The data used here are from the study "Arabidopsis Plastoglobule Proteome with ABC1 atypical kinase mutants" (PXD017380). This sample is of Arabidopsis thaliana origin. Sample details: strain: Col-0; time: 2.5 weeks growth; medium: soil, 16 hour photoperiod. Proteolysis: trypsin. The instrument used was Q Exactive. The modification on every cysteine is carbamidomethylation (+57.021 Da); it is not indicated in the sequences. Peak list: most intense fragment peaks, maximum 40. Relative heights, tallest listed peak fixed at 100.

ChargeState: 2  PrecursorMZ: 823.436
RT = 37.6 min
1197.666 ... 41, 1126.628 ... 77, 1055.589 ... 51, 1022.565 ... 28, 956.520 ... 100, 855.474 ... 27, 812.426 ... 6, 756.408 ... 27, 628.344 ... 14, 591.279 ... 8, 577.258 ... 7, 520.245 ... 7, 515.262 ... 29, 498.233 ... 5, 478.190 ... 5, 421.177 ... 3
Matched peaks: 421.177 int(DYAA), 498.233 y5-NH3, 515.262 y5, 520.245 b5, 591.279 b6, 628.344 y6, 756.408 y7, 855.474 y8, 956.520 y9, 1055.589 y10, 1126.628 y11, 1197.666 y12
Ranking:
- GIDYAAVTVQLPGGER | high, 99%
PTMs: none | Intensity explained: 89% | Neutral mass: 1644.857 Da | Order taken from the database: G1-Y4, P12-R16